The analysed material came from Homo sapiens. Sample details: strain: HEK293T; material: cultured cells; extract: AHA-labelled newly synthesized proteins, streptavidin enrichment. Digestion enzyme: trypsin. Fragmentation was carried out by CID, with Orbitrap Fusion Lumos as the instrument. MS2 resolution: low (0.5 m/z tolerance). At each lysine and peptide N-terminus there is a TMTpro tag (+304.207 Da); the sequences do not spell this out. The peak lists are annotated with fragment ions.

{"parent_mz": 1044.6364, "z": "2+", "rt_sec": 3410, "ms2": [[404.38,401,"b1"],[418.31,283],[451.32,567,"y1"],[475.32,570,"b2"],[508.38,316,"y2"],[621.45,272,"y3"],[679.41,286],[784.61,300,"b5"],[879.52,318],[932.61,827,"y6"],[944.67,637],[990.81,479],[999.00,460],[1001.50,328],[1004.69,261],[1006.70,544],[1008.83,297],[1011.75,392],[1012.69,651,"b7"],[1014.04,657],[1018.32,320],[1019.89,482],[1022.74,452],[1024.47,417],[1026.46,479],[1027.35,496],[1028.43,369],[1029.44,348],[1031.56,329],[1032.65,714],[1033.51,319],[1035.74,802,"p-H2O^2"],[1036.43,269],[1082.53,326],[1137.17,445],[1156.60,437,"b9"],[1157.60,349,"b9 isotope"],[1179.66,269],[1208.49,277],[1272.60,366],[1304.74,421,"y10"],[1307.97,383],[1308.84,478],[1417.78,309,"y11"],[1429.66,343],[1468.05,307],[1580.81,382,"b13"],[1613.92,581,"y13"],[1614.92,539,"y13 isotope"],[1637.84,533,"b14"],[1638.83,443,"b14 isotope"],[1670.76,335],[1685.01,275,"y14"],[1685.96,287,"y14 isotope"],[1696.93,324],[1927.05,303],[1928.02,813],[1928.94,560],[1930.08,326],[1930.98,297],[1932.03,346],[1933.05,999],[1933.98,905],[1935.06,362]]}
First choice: VAPVINNGSPTILGK
Estimated probability: 0.99
Modified residues: only the fixed ones
Calculated monoisotopic mass: 2087.2600 Da
Backbone bonds with an ion: 9 of 14
From protein: Metastasis-associated protein MTA1 (MTA1, Q13330)
Precursor neutral mass: 2087.258 Da